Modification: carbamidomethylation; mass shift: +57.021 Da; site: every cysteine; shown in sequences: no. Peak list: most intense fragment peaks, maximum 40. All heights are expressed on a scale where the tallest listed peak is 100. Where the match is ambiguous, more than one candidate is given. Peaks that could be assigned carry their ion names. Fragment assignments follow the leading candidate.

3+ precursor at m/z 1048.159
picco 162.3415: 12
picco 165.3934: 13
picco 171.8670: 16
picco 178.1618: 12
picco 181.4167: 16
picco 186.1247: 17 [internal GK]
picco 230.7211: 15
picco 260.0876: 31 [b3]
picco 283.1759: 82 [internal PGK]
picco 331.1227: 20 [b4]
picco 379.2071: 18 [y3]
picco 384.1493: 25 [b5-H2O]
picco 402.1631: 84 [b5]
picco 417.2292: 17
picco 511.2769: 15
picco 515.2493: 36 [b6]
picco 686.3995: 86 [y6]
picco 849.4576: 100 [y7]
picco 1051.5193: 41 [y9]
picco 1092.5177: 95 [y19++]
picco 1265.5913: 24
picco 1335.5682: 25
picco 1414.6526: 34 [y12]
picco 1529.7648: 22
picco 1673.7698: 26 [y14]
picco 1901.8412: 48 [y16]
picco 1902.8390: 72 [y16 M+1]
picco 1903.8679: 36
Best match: SGDAAIVDMVPGKPMCVESFSDYPPLGRF
Conf.: 0.90
Share of listed intensity explained: 79%; Cleavages seen: 12 of 28; Order not fixed by the main ion series: S1-D3, V7-V10, P11-K13, P14-M15, C16-V17, E18-F20, S21-D22, P24-L26, G27-F29

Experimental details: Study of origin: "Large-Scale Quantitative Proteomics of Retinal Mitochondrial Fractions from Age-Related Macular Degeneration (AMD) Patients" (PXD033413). organism=Homo sapiens. Sample conditions: material: retinal pigment epithelium, organelle-enriched fraction; clinical group: early AMD (Minnesota Grading System stage 2). Cleaved with trypsin. Recorded on Orbitrap Fusion Lumos.